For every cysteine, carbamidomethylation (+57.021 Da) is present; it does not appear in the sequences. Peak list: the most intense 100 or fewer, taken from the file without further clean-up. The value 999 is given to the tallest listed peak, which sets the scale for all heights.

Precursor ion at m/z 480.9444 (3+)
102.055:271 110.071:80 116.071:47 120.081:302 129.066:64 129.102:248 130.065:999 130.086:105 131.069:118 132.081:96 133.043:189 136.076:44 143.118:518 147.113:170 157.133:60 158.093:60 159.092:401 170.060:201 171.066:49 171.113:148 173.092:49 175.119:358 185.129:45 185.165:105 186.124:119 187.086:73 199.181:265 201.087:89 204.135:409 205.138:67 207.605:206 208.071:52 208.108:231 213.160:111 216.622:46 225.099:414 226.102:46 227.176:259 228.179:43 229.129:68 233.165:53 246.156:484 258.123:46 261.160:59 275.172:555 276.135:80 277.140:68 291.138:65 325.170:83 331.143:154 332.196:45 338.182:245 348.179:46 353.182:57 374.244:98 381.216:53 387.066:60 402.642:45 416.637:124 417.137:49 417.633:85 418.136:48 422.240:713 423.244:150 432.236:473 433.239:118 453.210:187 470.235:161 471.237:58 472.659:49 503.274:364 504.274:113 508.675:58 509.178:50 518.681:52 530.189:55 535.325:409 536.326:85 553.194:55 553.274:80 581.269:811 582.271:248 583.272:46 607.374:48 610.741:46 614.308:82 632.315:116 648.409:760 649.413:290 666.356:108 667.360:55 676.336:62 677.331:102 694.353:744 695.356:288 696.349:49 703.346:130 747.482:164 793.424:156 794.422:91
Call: SHIDQLVLIFAGK
Confidence in the match: 0.99
Formula: C67H109N17O18
Monoisotopic mass: 1439.8136 Da
Error: -1.6 ppm
Bond coverage: 11 of 12
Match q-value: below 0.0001
Measured neutral mass: 1439.811 Da
Residues whose order the peaks leave open: S1-H2
Matched peaks: 110.071 = imm H | 120.081 = imm F | 129.066 = internal AG | 129.102 = y1-H2O | 130.086 = y1-NH3 | 147.113 = y1 | 185.165 = internal LV-CO | 186.124 = y2-H2O | 199.181 = internal LI-CO | 204.135 = y2 | 205.138 = y2 isotope | 213.160 = internal LV | 225.099 = b2 | 226.102 = b2 isotope | 227.176 = internal LI | 228.179 = internal LI isotope | 233.165 = internal IF-CO | 261.160 = internal IF | 275.172 = y3 | 276.135 = internal FAG | 291.138 = b5++ | 332.196 = internal IFA | 338.182 = b3 | 374.244 = y7++ | 422.240 = y4 | 423.244 = y4 isotope | 453.210 = b4 | 535.325 = y5 | 536.326 = y5 isotope | 553.274 = a5 | 581.269 = b5 | 582.271 = b5 isotope | 583.272 = b5 2nd isotope | 648.409 = y6 | 649.413 = y6 isotope | 666.356 = a6 | 667.360 = a6 isotope | 676.336 = b6-H2O | 677.331 = b6-NH3 | 694.353 = b6 | 695.356 = b6 isotope | 747.482 = y7 | 793.424 = b7 | 794.422 = b7 isotope

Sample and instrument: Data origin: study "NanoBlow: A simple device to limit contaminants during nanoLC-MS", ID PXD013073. Sample: Mus musculus. Sample conditions: material: brain tryptic digest; dose: 100 ng peptide injected. Proteolytic enzyme: trypsin. Fragmentation was carried out by HCD, with Q Exactive as the instrument.